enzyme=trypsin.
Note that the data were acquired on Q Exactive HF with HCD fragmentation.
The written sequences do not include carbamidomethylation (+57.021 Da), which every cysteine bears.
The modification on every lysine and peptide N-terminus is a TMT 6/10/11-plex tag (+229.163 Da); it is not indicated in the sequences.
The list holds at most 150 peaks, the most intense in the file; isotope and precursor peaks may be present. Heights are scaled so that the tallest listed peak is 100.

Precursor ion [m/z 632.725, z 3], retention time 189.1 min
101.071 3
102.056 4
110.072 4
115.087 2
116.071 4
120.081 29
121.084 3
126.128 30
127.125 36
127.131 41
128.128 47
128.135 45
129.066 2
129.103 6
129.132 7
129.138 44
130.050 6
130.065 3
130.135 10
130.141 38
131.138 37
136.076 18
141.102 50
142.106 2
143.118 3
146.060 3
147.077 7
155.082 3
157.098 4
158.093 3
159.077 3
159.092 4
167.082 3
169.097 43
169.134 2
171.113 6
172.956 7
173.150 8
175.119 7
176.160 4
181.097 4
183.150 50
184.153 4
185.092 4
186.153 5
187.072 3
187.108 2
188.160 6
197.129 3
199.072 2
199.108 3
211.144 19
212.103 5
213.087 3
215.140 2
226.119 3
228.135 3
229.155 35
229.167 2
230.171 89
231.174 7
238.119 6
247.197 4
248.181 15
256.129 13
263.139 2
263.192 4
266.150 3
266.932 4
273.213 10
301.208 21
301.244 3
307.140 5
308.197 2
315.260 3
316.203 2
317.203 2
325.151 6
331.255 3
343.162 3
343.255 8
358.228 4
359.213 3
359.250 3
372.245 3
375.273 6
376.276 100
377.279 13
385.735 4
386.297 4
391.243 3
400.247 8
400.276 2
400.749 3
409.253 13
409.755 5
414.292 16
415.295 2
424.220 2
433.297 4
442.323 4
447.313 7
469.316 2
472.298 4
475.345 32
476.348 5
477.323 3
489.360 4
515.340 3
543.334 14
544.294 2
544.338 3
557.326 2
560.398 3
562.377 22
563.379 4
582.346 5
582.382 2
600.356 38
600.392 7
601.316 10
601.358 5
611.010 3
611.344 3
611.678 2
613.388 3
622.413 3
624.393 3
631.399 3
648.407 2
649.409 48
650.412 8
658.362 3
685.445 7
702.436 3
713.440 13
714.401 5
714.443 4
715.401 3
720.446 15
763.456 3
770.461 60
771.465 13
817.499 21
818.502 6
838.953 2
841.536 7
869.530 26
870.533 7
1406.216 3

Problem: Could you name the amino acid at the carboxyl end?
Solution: It is lysine (K).

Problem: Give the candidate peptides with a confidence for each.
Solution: {"ALEGLGVPLPASSVK": "very strong, 99%"}

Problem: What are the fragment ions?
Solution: Imm-E = 102.056; reporter = 126.128; reporter = 127.125; reporter = 127.131; reporter = 128.128; reporter = 128.135; internal GV-CO = 129.103; reporter = 129.132; reporter = 129.138; reporter = 130.135; reporter = 130.141; reporter = 131.138; internal PA-CO = 141.102; internal PA-CO isotope = 142.106; internal GL-CO = 143.118; internal GV = 157.098; internal AS = 159.077; internal PA = 169.097; internal VP-CO = 169.134; internal GL = 171.113; internal PL-CO = 183.150; internal PL-CO isotope = 184.153; internal EG = 187.072; internal SV = 187.108; internal VP = 197.129; internal PL = 211.144; internal GLG = 228.135; whole tag = 230.171; whole tag isotope = 231.174; internal PAS-H2O = 238.119; internal PAS = 256.129; a1 = 273.213; b1 = 301.208; internal PLP = 308.197; y4-H2O 2+ = 316.203; internal PASS = 343.162; y1-NH3 = 359.250; y1 = 376.276; y1 isotope = 377.279; a2 = 386.297; y6-H2O 2+ = 400.247; y6-H2O 2+ isotope = 400.749; y6 2+ = 409.253; y6 2+ isotope = 409.755; b2 = 414.292; b2 isotope = 415.295; y2 = 475.345; y2 isotope = 476.348; a3 = 515.340; b3 = 543.334; b3 isotope = 544.338; y3 = 562.377; y3 isotope = 563.379; b4-H2O = 582.346; b4 = 600.356; b4 isotope = 601.358; y4-H2O = 631.399; y4 = 649.409; y4 isotope = 650.412; a5 = 685.445; y5-H2O = 702.436; b5 = 713.440; b5 isotope = 714.443; y5 = 720.446; b6 = 770.461; b6 isotope = 771.465; y6 = 817.499; y6 isotope = 818.502; a7 = 841.536; b7 = 869.530; b7 isotope = 870.533

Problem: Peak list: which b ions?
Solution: b1, b2, b3, b4, b5, b6 and b7.

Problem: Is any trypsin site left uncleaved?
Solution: No missed cleavages.

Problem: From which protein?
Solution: Uncharacterized protein (EMIHUDRAFT_363397, R1DGJ0), residues 261 to 275.

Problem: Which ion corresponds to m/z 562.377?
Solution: m/z: 562.377 | Ion: y3 | Description: the last 3 residues (SVK), charge 1+